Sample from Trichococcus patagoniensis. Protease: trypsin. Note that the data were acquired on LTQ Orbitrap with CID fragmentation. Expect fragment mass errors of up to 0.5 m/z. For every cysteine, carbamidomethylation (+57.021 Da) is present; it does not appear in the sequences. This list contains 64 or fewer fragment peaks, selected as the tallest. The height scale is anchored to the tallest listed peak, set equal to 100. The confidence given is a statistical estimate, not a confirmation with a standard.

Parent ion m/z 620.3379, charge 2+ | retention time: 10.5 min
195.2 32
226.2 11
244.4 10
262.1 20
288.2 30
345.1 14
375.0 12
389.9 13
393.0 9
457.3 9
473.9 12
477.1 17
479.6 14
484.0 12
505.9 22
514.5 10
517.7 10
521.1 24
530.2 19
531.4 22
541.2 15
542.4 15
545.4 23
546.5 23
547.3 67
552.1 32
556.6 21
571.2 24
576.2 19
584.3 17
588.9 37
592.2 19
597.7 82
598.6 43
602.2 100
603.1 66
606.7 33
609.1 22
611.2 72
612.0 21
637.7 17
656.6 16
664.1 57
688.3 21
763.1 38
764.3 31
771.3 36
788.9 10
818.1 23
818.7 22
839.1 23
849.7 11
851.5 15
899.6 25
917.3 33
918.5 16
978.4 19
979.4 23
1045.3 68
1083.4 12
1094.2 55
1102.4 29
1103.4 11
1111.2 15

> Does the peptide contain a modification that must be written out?
Negative.

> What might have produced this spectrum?
  HGQVLEVSKDK, 0.99

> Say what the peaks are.
y3 = 389.9; y4 = 477.1; b10 2+ = 547.3; y10 2+ = 552.1; y5 = 576.2; p-H2O 2+ = 611.2; b6 = 664.1; b7 = 763.1; y7 = 818.1; y8 = 917.3; b9 = 978.4; y9 = 1045.3; y10 = 1102.4; y10 M+1 = 1103.4